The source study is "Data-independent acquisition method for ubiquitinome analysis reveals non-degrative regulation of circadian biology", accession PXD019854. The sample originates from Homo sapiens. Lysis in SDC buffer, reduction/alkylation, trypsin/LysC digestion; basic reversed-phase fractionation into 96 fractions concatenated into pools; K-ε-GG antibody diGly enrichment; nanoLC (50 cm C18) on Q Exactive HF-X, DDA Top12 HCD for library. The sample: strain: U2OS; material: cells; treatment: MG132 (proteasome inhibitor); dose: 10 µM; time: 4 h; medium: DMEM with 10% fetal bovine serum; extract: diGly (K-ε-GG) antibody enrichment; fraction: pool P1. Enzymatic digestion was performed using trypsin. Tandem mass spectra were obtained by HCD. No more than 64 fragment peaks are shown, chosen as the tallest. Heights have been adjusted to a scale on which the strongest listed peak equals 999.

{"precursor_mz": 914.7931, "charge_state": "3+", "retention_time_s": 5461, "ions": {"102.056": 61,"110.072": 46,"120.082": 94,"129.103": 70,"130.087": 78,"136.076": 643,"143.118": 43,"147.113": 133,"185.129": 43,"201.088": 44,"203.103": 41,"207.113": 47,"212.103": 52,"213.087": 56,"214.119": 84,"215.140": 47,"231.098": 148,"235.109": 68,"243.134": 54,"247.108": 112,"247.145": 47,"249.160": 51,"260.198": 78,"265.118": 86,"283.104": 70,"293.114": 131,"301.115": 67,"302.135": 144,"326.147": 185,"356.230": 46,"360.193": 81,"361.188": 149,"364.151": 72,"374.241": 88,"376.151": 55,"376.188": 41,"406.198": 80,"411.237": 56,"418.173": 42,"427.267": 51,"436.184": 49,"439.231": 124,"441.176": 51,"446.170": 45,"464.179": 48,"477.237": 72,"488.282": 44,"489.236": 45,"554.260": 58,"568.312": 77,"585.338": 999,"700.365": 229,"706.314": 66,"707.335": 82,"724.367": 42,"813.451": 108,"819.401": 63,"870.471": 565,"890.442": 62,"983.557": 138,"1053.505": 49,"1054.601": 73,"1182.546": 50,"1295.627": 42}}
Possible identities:
* EGNYK(gg)LAYELYTEALGIDPNNIK: 0.99
Modifications: a diglycine remnant of ubiquitin on K5; Molecular formula: C123H188N30O41; Calculated mass: 2741.3548 Da; Precursor mass error: +1.0 ppm; Explained intensity: 85%; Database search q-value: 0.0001; Protein: DnaJ homolog subfamily C member 7 (DNAJC7, Q99615); Residues the ladder does not order: E1-N3, Y11-E13
Peaks accounted for:
m/z 147.11: y1 +K
m/z 260.20: y2 +I
m/z 374.24: y3 +N
m/z 488.28: y4 +N
m/z 585.34: y5 +P
m/z 700.37: y6 +D
m/z 813.45: y7 +I
m/z 870.47: y8 +G
m/z 983.56: y9 +L
m/z 1054.60: y10 +A
m/z 301.12: b3 +EGN
m/z 464.18: b4 +Y
m/z 706.31: b5 +K(gg)
m/z 819.40: b6 +L
m/z 890.44: b7 +A
m/z 1053.51: b8 +Y
m/z 1182.55: b9 +E
m/z 1295.63: b10 +L
m/z 129.10: y1-H2O
m/z 130.09: y1-NH3
m/z 356.23: y3-H2O
m/z 568.31: y5-NH3
m/z 283.10: b3-H2O
m/z 446.17: b4-H2O
m/z 102.06: a1
m/z 436.18: a4
m/z 185.13: int. LA
m/z 201.09: int. EA
m/z 203.10: int. TE-CO
m/z 207.11: int. AY-CO
m/z 212.10: int. PN
m/z 213.09: int. DP
m/z 215.14: int. EL-CO
m/z 231.10: int. TE
m/z 235.11: int. AY
m/z 243.13: int. EL
m/z 247.11: int. YT-H2O
m/z 265.12: int. YT
m/z 293.11: int. YE
m/z 302.14: int. TEA
m/z 326.15: int. PNN
m/z 364.15: int. AYE
m/z 406.20: int. YEL
m/z 427.27: int. K(gg)LA
m/z 439.23: int. PNNI
m/z 441.18: int. DPNN
m/z 477.24: int. LAYE
m/z 136.08: Y immonium